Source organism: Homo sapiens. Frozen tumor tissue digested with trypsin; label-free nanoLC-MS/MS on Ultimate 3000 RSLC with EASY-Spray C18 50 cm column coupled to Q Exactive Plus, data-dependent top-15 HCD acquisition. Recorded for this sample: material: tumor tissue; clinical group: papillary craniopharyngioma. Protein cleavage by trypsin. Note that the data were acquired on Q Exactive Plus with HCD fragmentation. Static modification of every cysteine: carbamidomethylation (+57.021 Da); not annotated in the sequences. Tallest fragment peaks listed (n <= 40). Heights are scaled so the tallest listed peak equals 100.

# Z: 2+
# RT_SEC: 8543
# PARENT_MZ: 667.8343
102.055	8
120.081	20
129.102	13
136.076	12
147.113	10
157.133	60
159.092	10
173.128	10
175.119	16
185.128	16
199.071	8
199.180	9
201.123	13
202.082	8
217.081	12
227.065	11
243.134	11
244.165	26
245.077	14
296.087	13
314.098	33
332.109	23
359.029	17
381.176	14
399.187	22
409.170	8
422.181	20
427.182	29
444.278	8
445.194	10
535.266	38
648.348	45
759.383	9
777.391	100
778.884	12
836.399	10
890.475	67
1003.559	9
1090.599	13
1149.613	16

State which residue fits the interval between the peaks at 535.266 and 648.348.
The match is leucine or isoleucine (L/I): gap 113.082, residue mass 113.084.

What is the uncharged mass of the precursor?
(m/z − 1.00728) × 2 = 1333.654 Da.

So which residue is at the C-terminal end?
Arginine, written R.

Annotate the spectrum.
175.119 -> y1, 422.181 -> y3, 535.266 -> y4, 648.348 -> y5, 777.391 -> y6, 890.475 -> y7, 1003.559 -> y8, 1090.599 -> y9, 245.077 -> b2, 332.109 -> b3, 445.194 -> b4, 759.383 -> y6-H2O, 227.065 -> b2-H2O, 314.098 -> b3-H2O, 427.182 -> b4-H2O, 102.055 -> a1, 217.081 -> a2, 173.128 -> internal-SL-CO, 201.123 -> internal-SL, 243.134 -> internal-IE

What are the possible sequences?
{"EDSLIEIICSR": 0.99}

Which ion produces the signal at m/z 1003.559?
That peak, m/z 1003.559, is y8: the last 8 residues (LIEIICSR), charge 1+.